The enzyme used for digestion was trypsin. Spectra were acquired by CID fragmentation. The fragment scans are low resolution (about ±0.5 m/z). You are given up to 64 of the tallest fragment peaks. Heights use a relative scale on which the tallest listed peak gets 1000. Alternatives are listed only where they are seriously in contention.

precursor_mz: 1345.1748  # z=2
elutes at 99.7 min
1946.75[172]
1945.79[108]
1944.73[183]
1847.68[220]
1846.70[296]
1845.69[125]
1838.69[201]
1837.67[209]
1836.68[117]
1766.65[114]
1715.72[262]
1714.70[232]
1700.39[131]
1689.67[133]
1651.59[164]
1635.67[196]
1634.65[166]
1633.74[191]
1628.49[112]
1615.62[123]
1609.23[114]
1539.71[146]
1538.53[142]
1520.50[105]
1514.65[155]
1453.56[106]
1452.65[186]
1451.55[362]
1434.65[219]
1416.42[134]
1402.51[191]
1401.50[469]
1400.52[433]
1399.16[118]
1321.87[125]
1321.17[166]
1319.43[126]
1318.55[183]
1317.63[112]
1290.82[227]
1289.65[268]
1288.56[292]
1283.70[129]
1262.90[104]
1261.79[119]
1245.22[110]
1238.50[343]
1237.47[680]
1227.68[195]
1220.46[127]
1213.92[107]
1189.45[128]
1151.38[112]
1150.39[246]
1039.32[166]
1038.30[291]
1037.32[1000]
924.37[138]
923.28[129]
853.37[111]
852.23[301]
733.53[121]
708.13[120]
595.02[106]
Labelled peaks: 595.02 (y5), 708.13 (y6 +L), 852.23 (y8 +GS), 923.28 (y9 +A), 1038.30 (y10 +N(+0.98)), 1151.38 (y11 +L), 1238.50 (y12 +S), 1401.50 (y13 +Y), 1514.65 (y14 +L), 1628.49 (y15 +N), 1846.70 (y17 +MS), 1945.79 (y18 +V), 1288.56 (b12), 1451.55 (b13 +Y), 1538.53 (b14 +S), 1651.59 (b15 +L), 1766.65 (b16 +N(+0.98)), 1837.67 (b17 +A), 1220.46 (y12-H2O), 1434.65 (b13-NH3), 1633.74 (b15-H2O), 853.37 (y8 13C), 1039.32 (y10 13C), 1289.65 (b12 13C), 1402.51 (y13 13C), 1452.65 (b13 13C), 1539.71 (b14 13C), 1838.69 (b17 13C), 1847.68 (y17 13C)
Peptide: TTSDLLLVMSNLYSLN(+0.98)AGSLTMSEK
Match confidence: 0.40
Other possibilities: TTSDLLLVMSN(+0.98)LYSLNAGSLTMSEK - 0.25; TTSDLLLVMSNLYSLNAGSLTMSEK with an M+1 precursor - 0.15